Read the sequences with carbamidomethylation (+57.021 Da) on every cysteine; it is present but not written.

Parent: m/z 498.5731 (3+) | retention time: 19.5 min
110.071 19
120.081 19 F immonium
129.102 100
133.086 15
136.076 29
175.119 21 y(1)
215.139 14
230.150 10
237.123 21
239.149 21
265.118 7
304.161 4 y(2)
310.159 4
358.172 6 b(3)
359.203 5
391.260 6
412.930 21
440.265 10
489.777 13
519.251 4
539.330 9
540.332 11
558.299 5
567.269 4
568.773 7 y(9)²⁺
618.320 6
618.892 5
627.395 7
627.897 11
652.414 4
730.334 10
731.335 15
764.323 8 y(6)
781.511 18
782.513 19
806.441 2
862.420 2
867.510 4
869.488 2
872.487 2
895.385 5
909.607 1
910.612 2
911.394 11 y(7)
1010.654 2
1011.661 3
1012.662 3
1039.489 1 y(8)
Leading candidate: NKDPKFAEMEER [0.90]
Modifications: none; Error: -0.4 ppm; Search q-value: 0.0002; Protein match: Chromodomain-helicase-DNA-binding protein 4 (CHD4, Q14839); Species: Homo sapiens

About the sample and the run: The sample was sourced from Homo sapiens. Protease for the digest: trypsin. The data were collected using HCD fragmentation.